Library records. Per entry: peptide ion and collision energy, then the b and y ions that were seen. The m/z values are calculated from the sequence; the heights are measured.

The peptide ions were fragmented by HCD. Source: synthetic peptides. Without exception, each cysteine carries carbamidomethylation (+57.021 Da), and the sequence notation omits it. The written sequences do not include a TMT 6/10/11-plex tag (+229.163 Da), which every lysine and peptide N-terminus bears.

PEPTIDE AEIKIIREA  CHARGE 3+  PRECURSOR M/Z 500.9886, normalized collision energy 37
(601.367 0.13) y5
(600.879 0.13) y8(2+)
(563.884 0.27) b6(2+)
(536.358 0.20) y7(2+)
(507.342 0.73) b5(2+)
(450.800 1.00) b4(2+)
(430.250 0.27) b2
(301.207 0.13) b1

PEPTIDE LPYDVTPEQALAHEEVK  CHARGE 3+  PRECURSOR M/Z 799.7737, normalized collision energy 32
(1580.848 0.02) y12
(1527.826 0.09) b12
(1479.800 0.10) y11
(1456.788 0.07) b11
(1382.748 0.01) y10
(1343.704 0.08) b10
(1272.667 0.05) b9
(1253.705 0.02) y9
(1144.609 0.09) b8
(1125.646 0.07) y8
(1054.609 0.10) y7
(1028.033 0.21) y16(2+)
(1011.523 0.03) b16(2+)
(979.507 0.01) y15(2+)
(961.989 0.06) b15(2+)
(941.525 0.33) y6
(918.513 0.71) b6
(897.975 0.10) y14(2+)
(897.467 0.08) b14(2+)
(870.488 0.51) y5
(840.462 0.07) y13(2+)
(832.946 0.06) b13(2+)
(817.466 0.26) b5
(790.928 0.08) y12(2+)
(740.404 0.33) y11(2+)
(733.429 0.67) y4
(718.397 0.42) b4
(627.356 0.06) y9(2+)
(604.387 0.53) y3
(603.370 0.08) b3
(563.327 0.09) y8(2+)
(527.808 0.12) y7(2+)
(475.344 0.33) y2
(471.266 0.23) y6(2+)
(440.307 0.02) b2
(435.748 0.80) y5(2+)
(376.276 0.45) y1
(343.254 1.00) b1

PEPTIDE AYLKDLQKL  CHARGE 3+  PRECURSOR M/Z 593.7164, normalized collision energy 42
(1290.782 0.02) b7
(1162.724 0.03) b6
(1049.640 0.08) b5
(934.613 0.02) b4
(845.529 0.15) y5
(739.971 0.15) y8(2+)
(730.502 0.41) y4
(658.439 0.09) y7(2+)
(645.895 0.20) b7(2+)
(617.418 0.27) y3
(601.897 0.13) y6(2+)
(581.865 0.12) b6(2+)
(577.355 0.23) b3
(525.323 1.00) b5(2+)
(489.360 0.34) y2
(467.810 0.13) b4(2+)
(464.271 0.43) b2
(301.207 0.61) b1

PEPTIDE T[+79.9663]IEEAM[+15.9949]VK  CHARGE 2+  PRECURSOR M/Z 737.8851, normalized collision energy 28
(1099.494 0.05) b7
(1064.586 0.29) y7
(951.502 0.25) y6
(853.391 0.12) b5
(822.459 0.27) y5
(782.353 0.26) b4
(693.417 0.35) y4
(653.311 0.18) b3
(622.380 0.17) y3
(524.268 0.12) b2
(475.344 0.32) y2
(411.184 1.00) b1
(376.276 0.83) y1

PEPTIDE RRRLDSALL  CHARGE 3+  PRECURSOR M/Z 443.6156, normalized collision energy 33
(599.372 0.61) b8(2+)
(542.831 1.00) b7(2+)
(507.312 0.13) b6(2+)
(472.288 0.03) y8(2+)
(463.796 0.25) b5(2+)
(394.237 0.10) y7(2+)
(349.740 0.05) b3(2+)
(245.186 0.12) y2
(132.102 0.51) y1

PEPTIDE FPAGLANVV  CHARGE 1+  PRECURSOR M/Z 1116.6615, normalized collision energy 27
(999.582 0.84) b8
(900.514 0.57) b7
(786.471 0.48) b6
(740.430 1.00) y8
(715.434 0.51) b5
(602.350 0.21) b4
(572.340 0.02) y6
(545.328 0.27) b3
(474.291 0.06) b2
(377.239 0.75) b1

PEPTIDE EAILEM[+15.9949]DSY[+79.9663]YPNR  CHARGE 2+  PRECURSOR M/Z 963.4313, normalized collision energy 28
(1567.650 0.10) y12
(1540.648 0.24) b10
(1383.529 0.19) y10
(1270.445 0.13) y9
(1141.402 0.17) y8
(1047.523 0.52) b7
(994.367 0.12) y7
(879.340 1.00) y6
(785.461 0.39) b5
(656.418 0.38) b4
(549.278 0.29) y4
(543.334 0.67) b3
(430.250 0.41) b2
(386.215 0.41) y3
(359.213 0.40) b1
(175.119 0.25) y1